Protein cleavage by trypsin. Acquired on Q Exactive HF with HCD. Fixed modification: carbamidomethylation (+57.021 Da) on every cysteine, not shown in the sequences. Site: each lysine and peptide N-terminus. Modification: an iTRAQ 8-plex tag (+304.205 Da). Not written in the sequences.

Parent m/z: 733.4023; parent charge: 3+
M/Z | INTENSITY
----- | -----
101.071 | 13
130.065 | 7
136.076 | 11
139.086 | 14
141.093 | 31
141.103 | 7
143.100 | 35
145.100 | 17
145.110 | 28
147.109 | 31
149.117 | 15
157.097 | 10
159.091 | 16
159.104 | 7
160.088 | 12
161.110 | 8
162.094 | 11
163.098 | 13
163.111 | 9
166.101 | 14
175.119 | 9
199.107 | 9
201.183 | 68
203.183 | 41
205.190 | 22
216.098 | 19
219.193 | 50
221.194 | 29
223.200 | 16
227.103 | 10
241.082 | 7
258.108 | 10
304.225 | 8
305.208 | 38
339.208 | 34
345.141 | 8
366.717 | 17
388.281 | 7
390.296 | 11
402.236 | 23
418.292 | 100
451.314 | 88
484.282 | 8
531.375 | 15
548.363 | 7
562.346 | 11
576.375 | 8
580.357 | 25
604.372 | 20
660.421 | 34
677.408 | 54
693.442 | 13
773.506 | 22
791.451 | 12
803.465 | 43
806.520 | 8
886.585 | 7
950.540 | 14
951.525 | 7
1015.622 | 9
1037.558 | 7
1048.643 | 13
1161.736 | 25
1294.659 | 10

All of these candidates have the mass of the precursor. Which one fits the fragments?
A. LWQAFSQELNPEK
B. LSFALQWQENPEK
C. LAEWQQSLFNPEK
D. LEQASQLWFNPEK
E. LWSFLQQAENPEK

(A)
Matched ions (b and y): 11 for A, 6 for B, 6 for C, 6 for D and 7 for E.

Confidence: high, 99%
What each peak is: 101.07 (Q immonium), 159.09 (W immonium), 305.21 (tag ion), 339.21 (y3++), 390.30 (a1), 418.29 (b1), 451.31 (y1), 562.35 (y2-H2O), 576.38 (a2), 580.36 (y2), 604.37 (b2), 677.41 (y3), 791.45 (y4), 803.47 (b4), 950.54 (b5), 1037.56 (b6), 1294.66 (b8)